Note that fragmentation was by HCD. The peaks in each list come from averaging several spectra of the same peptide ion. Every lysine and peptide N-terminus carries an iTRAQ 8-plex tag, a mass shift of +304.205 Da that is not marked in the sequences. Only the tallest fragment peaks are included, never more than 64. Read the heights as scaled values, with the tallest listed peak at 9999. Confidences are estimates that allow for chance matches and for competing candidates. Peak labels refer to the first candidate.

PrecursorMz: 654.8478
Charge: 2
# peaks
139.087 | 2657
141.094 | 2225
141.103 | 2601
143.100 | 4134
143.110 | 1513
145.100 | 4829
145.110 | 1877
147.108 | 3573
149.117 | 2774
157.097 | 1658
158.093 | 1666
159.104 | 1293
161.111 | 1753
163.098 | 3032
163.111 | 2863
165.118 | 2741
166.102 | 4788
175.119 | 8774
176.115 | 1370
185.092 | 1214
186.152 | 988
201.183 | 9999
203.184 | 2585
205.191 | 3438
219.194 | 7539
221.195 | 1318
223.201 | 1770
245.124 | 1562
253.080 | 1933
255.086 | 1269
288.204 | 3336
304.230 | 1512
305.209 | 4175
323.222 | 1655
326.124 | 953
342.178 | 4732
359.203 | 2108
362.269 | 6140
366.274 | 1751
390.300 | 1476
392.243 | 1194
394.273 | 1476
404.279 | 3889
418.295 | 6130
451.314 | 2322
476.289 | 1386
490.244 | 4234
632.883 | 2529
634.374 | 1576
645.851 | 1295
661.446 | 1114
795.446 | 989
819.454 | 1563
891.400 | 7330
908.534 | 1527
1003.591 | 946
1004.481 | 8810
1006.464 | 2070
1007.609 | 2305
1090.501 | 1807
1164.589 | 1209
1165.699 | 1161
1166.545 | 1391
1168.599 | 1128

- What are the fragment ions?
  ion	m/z
y1+ +R	175.12
y3+ +PS	359.20
y4+ +M	490.24
y8+	891.40
b1+ +I	418.30
b5+	819.45
y1-NH3+	158.09
y2-NH3+	245.12
y3-NH3+	342.18
a1+	390.30
parent-H2O++	645.85
whole tag	305.21

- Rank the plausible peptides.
  IGNTEMPSR (99%)